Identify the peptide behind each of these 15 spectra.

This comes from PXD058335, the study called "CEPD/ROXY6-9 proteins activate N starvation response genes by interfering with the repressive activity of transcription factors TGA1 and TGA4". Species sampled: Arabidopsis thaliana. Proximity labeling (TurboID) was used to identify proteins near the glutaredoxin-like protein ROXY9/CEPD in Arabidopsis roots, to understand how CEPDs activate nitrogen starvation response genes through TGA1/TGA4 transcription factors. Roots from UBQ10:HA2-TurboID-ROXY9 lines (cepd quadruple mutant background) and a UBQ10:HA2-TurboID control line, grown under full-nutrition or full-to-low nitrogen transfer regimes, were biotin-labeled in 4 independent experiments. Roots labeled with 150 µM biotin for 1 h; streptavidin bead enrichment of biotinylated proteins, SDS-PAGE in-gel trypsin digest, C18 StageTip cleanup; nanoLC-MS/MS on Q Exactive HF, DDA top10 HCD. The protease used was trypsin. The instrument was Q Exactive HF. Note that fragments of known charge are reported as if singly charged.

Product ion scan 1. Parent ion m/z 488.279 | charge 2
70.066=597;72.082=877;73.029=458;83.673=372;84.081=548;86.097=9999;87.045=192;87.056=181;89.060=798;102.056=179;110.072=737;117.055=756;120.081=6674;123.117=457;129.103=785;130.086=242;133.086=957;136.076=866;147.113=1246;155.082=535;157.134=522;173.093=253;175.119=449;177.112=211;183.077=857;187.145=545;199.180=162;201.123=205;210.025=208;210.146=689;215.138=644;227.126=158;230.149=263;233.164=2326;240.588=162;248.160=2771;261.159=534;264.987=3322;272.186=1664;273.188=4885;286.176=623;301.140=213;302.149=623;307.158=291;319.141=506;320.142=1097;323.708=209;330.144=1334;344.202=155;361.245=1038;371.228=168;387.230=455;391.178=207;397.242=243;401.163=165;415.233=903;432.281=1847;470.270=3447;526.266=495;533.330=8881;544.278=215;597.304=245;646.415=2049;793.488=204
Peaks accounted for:
147.113,y1 +K
248.160,y2 +T
361.245,y3 +I
432.281,y4 +A
533.330,y5 +T
646.415,y6 +I
323.708,y6++
793.488,y7 +F
397.242,y7++
183.077,b2 +(pyro)-QA
330.144,b3 +F
544.278,b5 +IT
129.103,y1-H2O
130.086,y1-NH3
230.149,y2-H2O
526.266,b5-H2O
597.304,b6-H2O
155.082,a2
302.149,a3
173.093,int TA
187.145,int IT-CO
215.138,int IT
233.164,int FI-CO
261.159,int FI
286.176,int ITA
84.081,immonium K-NH3
86.097,immonium L/I
120.081,immonium F
Likeliest peptide: (pyro)-QAFITAITK
P(correct): 0.99

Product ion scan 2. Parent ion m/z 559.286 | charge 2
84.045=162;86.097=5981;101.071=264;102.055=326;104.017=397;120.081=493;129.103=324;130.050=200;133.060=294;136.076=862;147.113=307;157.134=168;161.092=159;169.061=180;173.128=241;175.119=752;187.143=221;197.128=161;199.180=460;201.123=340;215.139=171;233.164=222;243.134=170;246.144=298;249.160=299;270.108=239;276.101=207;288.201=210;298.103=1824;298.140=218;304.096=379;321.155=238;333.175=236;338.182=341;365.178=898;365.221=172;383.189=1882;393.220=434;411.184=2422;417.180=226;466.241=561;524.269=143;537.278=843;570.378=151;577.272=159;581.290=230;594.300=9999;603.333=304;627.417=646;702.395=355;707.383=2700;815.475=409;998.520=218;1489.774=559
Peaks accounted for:
175.119,y1 +R
338.182,y2 +Y
466.241,y3 +Q
537.278,y4 +A
594.300,y5 +G
707.383,y6 +L
169.061,b2 +(pyro)-QG
298.103,b3 +E
411.184,b4 +L
524.269,b5 +L
581.290,b6 +G
321.155,y2-NH3
577.272,y5-NH3
84.045,a1
270.108,a3
215.139,int EL-CO
243.134,int EL
86.097,immonium L/I
101.071,immonium Q
102.055,immonium E
136.076,immonium Y
Likeliest peptide: (pyro)-QGELLGAQYR
P(correct): 0.99

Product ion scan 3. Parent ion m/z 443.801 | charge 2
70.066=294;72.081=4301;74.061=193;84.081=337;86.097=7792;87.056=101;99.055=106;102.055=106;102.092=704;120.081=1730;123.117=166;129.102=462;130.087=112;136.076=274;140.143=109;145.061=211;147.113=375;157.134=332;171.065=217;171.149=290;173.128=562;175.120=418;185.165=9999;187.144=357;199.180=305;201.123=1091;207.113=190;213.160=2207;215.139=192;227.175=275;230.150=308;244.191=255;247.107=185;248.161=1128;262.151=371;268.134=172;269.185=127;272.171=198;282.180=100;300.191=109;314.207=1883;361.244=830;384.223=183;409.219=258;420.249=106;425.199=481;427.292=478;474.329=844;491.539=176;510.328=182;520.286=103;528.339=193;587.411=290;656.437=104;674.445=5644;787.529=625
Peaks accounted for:
147.113,y1 +K
248.161,y2 +T
361.244,y3 +L
474.329,y4 +L
587.411,y5 +I
674.445,y6 +S
787.529,y7 +I
213.160,b2 +VI
300.191,b3 +S
129.102,y1-H2O
130.087,y1-NH3
230.150,y2-H2O
656.437,y6-H2O
282.180,b3-H2O
185.165,a2
173.128,int IS-CO
187.144,int LT-CO
199.180,int IL-CO
201.123,int IS
215.139,int LT
227.175,int IL
314.207,int ISI
427.292,int ISIL
72.081,immonium V
74.061,immonium T
84.081,immonium K-NH3
86.097,immonium L/I
Likeliest peptide: VISILLTK
P(correct): 0.98

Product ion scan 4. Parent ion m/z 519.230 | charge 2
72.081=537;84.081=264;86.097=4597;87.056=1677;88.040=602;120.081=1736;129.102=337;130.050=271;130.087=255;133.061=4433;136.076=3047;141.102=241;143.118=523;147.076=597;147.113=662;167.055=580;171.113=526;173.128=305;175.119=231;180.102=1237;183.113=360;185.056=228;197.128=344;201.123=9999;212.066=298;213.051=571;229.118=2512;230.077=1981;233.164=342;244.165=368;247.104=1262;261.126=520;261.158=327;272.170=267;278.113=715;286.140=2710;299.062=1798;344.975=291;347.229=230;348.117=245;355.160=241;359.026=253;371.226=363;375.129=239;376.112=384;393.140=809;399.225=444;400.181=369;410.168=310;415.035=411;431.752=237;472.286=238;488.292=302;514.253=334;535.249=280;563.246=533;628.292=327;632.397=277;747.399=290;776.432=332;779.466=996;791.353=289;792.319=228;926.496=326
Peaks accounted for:
133.061,y1 +N
247.104,y2 +N
410.168,y3 +Y
229.118,b2 +DL
286.140,b3 +G
399.225,b4 +L
514.253,b5 +D
628.292,b6 +N
791.353,b7 +Y
230.077,y2-NH3
393.140,y3-NH3
792.319,y7-NH3
88.040,a1
201.123,a2
371.226,a4
143.118,int LG-CO
171.113,int LG
278.113,int NY
400.181,int GLDN
86.097,immonium L/I
87.056,immonium N
136.076,immonium Y
Likeliest peptide: DLGLDNYNN
P(correct): 0.99

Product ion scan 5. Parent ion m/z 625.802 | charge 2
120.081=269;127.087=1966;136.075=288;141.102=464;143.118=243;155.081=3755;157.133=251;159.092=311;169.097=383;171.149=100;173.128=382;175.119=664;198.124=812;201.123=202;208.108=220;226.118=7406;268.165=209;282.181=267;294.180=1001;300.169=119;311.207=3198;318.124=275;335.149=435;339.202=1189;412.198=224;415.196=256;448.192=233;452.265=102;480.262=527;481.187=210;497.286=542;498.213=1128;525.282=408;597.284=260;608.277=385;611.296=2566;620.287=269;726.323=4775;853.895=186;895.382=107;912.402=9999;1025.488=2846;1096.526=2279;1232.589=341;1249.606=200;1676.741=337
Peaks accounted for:
175.119,y1 +R
335.149,y2 +C(cam)
498.213,y3 +Y
611.296,y4 +I
726.323,y5 +D
912.402,y6 +W
1025.488,y7 +L
1096.526,y8 +A
155.081,b2 +GP
226.118,b3 +A
339.202,b4 +L
525.282,b5 +W
318.124,y2-NH3
481.187,y3-NH3
895.382,y6-NH3
448.192,y6-NH3++
208.108,b3-H2O
127.087,a2
198.124,a3
311.207,a4
497.286,a5
141.102,int PA-CO
169.097,int PA
282.181,int PAL
300.169,int LW
415.196,int LWD
136.075,immonium Y
159.092,immonium W
Likeliest peptide: GPALWDIYC(cam)R
P(correct): 0.99

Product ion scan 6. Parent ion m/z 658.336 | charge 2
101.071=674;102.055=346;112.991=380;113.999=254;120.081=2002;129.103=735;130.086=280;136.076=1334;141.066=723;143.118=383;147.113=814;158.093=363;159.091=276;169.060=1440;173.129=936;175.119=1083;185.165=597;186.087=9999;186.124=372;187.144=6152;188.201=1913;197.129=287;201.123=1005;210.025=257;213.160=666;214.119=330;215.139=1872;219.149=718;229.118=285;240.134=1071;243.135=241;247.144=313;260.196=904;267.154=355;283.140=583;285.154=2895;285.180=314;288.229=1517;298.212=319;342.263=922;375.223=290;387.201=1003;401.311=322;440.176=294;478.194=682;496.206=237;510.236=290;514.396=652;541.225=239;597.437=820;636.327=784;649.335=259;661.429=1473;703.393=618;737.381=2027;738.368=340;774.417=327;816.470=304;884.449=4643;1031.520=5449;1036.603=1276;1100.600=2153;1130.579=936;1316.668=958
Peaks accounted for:
147.113,y1 +K
260.196,y2 +I
375.223,y3 +D
636.327,y5 +NF
737.381,y6 +T
884.449,y7 +F
1031.520,y8 +F
1130.579,y9 +V
186.087,b2 +AN
285.154,b3 +V
129.103,y1-H2O
130.086,y1-NH3
169.060,b2-NH3
158.093,a2
649.335,precursor-H2O++
186.124,int NV-CO
201.123,int DI-CO
214.119,int NV
219.149,int VF-CO
229.118,int DI
247.144,int VF
478.194,int TNFD
510.236,int FFTN
120.081,immonium F
Likeliest peptide: ANVFFTNFDIK
P(correct): 0.99

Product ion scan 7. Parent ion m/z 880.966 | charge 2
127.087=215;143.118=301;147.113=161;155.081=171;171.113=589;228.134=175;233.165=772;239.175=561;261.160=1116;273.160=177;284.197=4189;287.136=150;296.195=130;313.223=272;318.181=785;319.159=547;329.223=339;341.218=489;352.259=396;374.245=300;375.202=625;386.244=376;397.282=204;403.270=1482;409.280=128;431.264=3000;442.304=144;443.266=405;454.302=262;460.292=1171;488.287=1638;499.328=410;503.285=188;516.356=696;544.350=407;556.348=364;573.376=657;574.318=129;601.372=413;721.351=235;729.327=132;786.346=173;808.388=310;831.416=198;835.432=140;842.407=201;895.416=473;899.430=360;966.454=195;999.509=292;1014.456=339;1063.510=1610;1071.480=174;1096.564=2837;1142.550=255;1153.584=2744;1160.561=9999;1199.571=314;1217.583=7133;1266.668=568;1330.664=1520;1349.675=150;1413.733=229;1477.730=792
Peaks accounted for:
147.113,y1 +K
319.159,y3 +GD
503.285,y5 +AL
574.318,y6 +A
721.351,y7 +M(ox)
808.388,y8 +S
895.416,y9 +S
966.454,y10 +A
1063.510,y11 +P
1160.561,y12 +P
1217.583,y13 +G
1330.664,y14 +L
1477.730,y15 +F
171.113,b2 +GI
284.197,b3 +I
431.264,b4 +F
544.350,b5 +L
601.372,b6 +G
831.416,y9-CH4SO
999.509,y11-CH4SO
1096.564,y12-CH4SO
1142.550,y12-H2O
1153.584,y13-CH4SO
1199.571,y13-H2O
1266.668,y14-CH4SO
1413.733,y15-CH4SO
143.118,a2
403.270,a4
516.356,a5
573.376,a6
127.087,int GP-CO
155.081,int GP
233.165,int IF-CO
261.160,int IF
318.181,int FLG
374.245,int IIF
Likeliest peptide: GIIFLGPPASSM(ox)AALGDK
P(correct): 0.99

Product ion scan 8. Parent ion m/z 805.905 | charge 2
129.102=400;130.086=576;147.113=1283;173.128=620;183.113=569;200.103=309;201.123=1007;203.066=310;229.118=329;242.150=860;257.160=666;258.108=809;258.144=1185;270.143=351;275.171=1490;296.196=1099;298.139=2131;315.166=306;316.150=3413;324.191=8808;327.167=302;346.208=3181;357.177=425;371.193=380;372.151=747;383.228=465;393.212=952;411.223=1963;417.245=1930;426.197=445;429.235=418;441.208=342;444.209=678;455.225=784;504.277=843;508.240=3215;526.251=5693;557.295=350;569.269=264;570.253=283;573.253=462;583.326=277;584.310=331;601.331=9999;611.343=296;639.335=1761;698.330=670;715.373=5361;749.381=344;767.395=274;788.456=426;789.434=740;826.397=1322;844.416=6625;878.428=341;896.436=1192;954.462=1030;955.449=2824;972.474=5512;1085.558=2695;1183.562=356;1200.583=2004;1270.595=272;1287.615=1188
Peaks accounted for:
147.113,y1 +K
275.171,y2 +Q
346.208,y3 +A
417.245,y4 +A
504.277,y5 +S
601.331,y6 +P
715.373,y7 +N
844.416,y8 +E
972.474,y9 +Q
1085.558,y10 +L
1200.583,y11 +D
1287.615,y12 +S
324.191,b3 +(pyro)-QVL
411.223,b4 +S
526.251,b5 +D
639.335,b6 +L
767.395,b7 +Q
896.436,b8 +E
129.102,y1-H2O
130.086,y1-NH3
257.160,y2-H2O
258.144,y2-NH3
584.310,y6-NH3
826.397,y8-H2O
954.462,y9-H2O
955.449,y9-NH3
1183.562,y11-NH3
1270.595,y12-NH3
393.212,b4-H2O
508.240,b5-H2O
749.381,b7-H2O
878.428,b8-H2O
183.113,a2
296.196,a3
383.228,a4
611.343,a6
173.128,int LS-CO
200.103,int AQ
201.123,int LS
203.066,int SD
229.118,int DL
242.150,int LQ
258.108,int QE
298.139,int LSD-H2O
316.150,int LSD
327.167,int PSAA
357.177,int DLQ
371.193,int LQE
372.151,int QEN
429.235,int LSDL
444.209,int SDLQ
455.225,int PSAAQ
Likeliest peptide: (pyro)-QVLSDLQENPSAAQK
P(correct): 0.99

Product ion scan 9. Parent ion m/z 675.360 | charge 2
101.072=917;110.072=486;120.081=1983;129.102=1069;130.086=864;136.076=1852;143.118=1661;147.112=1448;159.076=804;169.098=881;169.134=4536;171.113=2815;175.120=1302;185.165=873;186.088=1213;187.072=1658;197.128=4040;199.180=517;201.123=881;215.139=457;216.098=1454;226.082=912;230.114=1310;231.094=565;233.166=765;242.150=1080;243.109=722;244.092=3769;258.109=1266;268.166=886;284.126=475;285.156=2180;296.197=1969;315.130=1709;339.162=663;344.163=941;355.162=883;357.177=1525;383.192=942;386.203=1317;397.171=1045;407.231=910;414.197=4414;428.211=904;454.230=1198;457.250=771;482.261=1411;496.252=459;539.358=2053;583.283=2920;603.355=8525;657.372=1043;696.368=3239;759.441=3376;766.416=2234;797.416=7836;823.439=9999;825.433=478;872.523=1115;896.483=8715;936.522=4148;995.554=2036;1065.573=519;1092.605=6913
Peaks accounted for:
175.120,y1 +R
496.252,y4 +SFS
583.283,y5 +S
696.368,y6 +I
797.416,y7 +T
896.483,y8 +V
995.554,y9 +V
1092.605,y10 +P
187.072,b2 +AD
258.109,b3 +A
355.162,b4 +P
454.230,b5 +V
159.076,a2
230.114,a3
268.166,int APV
284.126,int DAP
296.197,int PVV
383.192,int DAPV
120.081,immonium F
Likeliest peptide: ADAPVVTISSFSR
P(correct): 0.99

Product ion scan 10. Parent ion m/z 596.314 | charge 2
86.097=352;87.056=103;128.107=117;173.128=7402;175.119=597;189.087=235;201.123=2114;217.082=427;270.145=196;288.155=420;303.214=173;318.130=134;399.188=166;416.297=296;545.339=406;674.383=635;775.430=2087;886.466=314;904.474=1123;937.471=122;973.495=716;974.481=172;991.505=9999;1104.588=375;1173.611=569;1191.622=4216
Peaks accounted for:
175.119,y1 +R
303.214,y2 +K
416.297,y3 +L
545.339,y4 +E
674.383,y5 +E
775.430,y6 +T
904.474,y7 +E
991.505,y8 +S
1104.588,y9 +I
201.123,b2 +SI
288.155,b3 +S
886.466,y7-H2O
973.495,y8-H2O
974.481,y8-NH3
270.145,b3-H2O
399.188,b4-H2O
173.128,a2
1191.622,precursor
189.087,int SE-CO
217.082,int SE
318.130,int SET
86.097,immonium L/I
Likeliest peptide: SISETEELKR
P(correct): 0.99

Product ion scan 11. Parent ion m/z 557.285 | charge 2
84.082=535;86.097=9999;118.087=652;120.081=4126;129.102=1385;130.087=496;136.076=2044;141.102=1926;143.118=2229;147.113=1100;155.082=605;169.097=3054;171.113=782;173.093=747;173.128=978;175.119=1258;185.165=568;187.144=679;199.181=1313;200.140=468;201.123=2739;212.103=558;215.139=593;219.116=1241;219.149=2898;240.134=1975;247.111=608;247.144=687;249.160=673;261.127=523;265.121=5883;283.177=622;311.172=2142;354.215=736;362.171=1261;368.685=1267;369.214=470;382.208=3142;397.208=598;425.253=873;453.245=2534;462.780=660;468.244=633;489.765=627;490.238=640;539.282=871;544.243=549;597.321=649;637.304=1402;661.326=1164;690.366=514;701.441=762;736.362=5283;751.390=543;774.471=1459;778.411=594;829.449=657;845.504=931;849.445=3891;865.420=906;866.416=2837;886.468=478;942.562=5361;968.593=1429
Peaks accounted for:
118.087,y1 +V
265.121,y2 +M(ox)
661.326,y6
169.097,b2 +AP
240.134,b3 +A
311.172,b4 +A
382.208,b5 +A
453.245,b6 +A
736.362,b9 +PEG
849.445,b10 +L
201.123,y2-CH4SO
247.111,y2-H2O
597.321,y6-CH4SO
141.102,a2
283.177,a4
354.215,a5
425.253,a6
143.118,int GL-CO
171.113,int GL
261.127,int LM(ox)
397.208,int PEGL
544.243,int PEGLM(ox)
86.097,immonium L/I
Likeliest peptide: APAAAAPEGLM(ox)V
P(correct): 0.99

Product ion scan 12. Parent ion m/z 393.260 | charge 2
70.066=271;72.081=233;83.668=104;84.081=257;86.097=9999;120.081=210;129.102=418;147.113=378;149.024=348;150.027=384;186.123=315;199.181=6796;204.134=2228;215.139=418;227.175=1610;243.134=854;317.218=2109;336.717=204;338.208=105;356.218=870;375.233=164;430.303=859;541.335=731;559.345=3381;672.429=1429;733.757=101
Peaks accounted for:
147.113,y1 +K
204.134,y2 +G
317.218,y3 +L
430.303,y4 +I
559.345,y5 +E
672.429,y6 +L
336.717,y6++
227.175,b2 +LL
356.218,b3 +E
129.102,y1-H2O
186.123,y2-H2O
541.335,y5-H2O
338.208,b3-H2O
199.181,a2
215.139,int LE-CO
243.134,int LE
84.081,immonium K-NH3
86.097,immonium L/I
Likeliest peptide: LLEILGK
P(correct): 0.98

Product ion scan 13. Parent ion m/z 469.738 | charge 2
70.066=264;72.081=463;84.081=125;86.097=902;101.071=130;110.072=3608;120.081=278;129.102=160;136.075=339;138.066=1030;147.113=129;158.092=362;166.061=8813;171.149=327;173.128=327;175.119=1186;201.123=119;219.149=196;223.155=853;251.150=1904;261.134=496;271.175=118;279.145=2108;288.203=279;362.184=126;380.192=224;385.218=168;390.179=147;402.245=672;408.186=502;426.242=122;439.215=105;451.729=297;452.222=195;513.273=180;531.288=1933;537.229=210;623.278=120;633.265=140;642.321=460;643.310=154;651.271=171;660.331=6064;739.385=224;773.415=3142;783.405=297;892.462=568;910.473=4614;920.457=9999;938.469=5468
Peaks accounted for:
175.119,y1 +R
288.203,y2 +L
402.245,y3 +N
531.288,y4 +E
408.186,b3 +YFP
537.229,b4 +E
651.271,b5 +N
158.092,y1-NH3
271.175,y2-NH3
385.218,y3-NH3
513.273,y4-H2O
390.179,b3-H2O
633.265,b5-H2O
380.192,a3
623.278,a5
938.469,precursor
70.066,immonium P
86.097,immonium L/I
120.081,immonium F
136.075,immonium Y
Likeliest peptide: YFPENLR
P(correct): 0.90

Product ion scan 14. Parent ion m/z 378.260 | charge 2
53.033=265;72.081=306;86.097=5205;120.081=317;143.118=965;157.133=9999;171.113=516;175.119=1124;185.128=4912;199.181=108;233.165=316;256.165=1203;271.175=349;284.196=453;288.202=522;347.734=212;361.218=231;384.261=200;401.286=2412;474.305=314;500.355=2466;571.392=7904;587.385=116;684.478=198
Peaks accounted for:
175.119,y1 +R
288.202,y2 +I
401.286,y3 +L
500.355,y4 +V
571.392,y5 +A
684.478,y6 +L
185.128,b2 +AL
256.165,b3 +A
271.175,y2-NH3
384.261,y3-NH3
157.133,a2
143.118,int AV-CO
171.113,int AV
284.196,int LAV
72.081,immonium V
86.097,immonium L/I
Likeliest peptide: ALAVLIR
P(correct): 0.99

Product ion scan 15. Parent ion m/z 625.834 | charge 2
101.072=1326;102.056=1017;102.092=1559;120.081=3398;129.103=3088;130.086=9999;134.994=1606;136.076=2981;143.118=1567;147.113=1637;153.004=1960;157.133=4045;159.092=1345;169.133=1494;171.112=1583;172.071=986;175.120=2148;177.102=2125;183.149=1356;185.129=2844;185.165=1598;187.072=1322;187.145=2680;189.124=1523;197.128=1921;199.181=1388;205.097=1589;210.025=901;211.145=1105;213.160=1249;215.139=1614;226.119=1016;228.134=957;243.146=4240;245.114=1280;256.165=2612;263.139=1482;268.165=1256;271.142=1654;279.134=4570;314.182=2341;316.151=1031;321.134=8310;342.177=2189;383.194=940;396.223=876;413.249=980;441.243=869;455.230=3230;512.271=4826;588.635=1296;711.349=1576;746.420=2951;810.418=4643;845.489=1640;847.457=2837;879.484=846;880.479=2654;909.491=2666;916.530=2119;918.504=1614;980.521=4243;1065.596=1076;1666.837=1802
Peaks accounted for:
175.120,y1 +R
711.349,y5
810.418,y6 +V
909.491,y7 +V
980.521,y8 +A
172.071,b3 +GGG
271.142,b4 +V
342.177,b5 +A
441.243,b6 +V
746.420,y6-CH4SO
845.489,y7-CH4SO
916.530,y8-CH4SO
243.146,a4
314.182,a5
413.249,a6
102.056,immonium E
120.081,immonium F
Likeliest peptide: GGGVAVVEM(ox)LFR
P(correct): 0.99